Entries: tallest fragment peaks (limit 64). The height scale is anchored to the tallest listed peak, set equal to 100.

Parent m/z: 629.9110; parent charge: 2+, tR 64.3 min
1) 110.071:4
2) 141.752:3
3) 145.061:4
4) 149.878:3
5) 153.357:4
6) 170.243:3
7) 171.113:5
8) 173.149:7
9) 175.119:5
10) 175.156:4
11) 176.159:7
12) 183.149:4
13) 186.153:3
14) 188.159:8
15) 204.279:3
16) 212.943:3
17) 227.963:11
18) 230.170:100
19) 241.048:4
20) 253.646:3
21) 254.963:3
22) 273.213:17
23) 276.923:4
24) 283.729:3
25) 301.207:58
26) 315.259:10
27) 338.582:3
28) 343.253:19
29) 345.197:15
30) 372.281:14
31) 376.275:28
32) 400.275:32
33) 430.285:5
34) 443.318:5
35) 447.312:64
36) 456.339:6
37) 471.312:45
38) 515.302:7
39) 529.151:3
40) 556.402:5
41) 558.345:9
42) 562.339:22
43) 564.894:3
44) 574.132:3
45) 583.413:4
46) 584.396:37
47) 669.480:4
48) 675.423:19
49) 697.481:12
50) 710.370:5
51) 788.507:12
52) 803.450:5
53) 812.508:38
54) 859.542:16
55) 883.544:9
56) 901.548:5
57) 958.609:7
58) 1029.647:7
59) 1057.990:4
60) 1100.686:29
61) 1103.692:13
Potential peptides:
* [TMT6plex]-AVALLN[Deamidated]AK[TMT6plex], confident
Modifications: a TMT 6/10/11-plex tag on the N-terminus, deamidation on N6 and a TMT 6/10/11-plex tag on K8 | Formula: C52[13C]8H105N11[15N]2O15 | Monoisotopic mass: 1257.8062 Da | Backbone bonds with an ion: 7 of 7 | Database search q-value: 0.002 | Protein match: IP17216p (RpL23a, A1A6X4) | Protein's organism: Drosophila melanogaster | Order taken from the database: none
Fragment ions:
  376.28 y1
  447.31 y2
  562.34 y3
  675.42 y4
  788.51 y5
  859.54 y6
  958.61 y7
  301.21 b1
  400.28 b2
  471.31 b3
  584.40 b4
  697.48 b5
  812.51 b6
  883.54 b7
  430.29 y2-NH3
  273.21 a1
  372.28 a2
  443.32 a3
  556.40 a4
  669.48 a5
  171.11 VA internal
  230.17 intact tag

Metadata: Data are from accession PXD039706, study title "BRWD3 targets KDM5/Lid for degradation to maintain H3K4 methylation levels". Material from Drosophila melanogaster was analysed. The sample: material: embryos; time: 18-24 h after egg laying; extract: anti-HA immunoprecipitation; mixed conditions: BRWD3-HA IP and Oregon-R control IP, 3 replicates each. Protease for the digest: trypsin. Precursors were fragmented using HCD; instrument: Orbitrap Fusion.